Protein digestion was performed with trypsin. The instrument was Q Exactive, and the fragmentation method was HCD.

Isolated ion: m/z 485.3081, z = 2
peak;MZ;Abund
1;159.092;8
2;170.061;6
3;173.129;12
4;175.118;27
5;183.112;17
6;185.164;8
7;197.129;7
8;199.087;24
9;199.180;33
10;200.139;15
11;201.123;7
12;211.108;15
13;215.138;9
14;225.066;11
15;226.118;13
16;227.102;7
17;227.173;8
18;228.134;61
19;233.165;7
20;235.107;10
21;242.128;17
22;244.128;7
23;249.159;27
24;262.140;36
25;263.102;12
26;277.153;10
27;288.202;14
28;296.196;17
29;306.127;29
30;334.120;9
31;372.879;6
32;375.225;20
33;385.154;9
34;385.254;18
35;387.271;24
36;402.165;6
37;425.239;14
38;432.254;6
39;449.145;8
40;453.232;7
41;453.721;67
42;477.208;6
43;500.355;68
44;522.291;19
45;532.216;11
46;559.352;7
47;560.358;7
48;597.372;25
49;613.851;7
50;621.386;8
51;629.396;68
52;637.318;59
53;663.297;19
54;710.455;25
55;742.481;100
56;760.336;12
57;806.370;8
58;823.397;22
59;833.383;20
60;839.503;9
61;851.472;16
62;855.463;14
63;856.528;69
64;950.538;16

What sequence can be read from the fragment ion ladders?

Precursor m/z 485.3081 at 2+ works out to 968.602 Da neutral mass.

Here is the y series, read from the C-terminus and starting from water plus a proton (19.018):
y1 175.118: +156.100 = R
y2 288.202: +113.084 = L/I
y3 387.271: +99.069 = V
y4 500.355: +113.084 = L/I
y5 629.396: +129.041 = E
y6 742.481: +113.085 = L/I
y7 856.528: +114.047 = N
From the final y ion to the whole peptide (MH+): 113.08 = L/I

The matched sequence, INLELVIR, has a theoretical mass of 968.602 Da. The mass differences alone cannot distinguish L from I.

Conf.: 99%
Interpreted peaks: {"175.118": "y1", "200.139": "a2", "211.108": "b2-NH3", "228.134": "b2", "288.202": "y2", "387.271": "y3", "453.232": "b4-NH3", "500.355": "y4", "629.396": "y5", "742.481": "y6", "839.503": "y7-NH3", "856.528": "y7"}
Looks chimeric with: M(ox)WDFLDK (2+), giving y2 262.140, b2 334.120, y3 375.225, b3 449.145, y4 522.291, y5 637.318, y6 823.397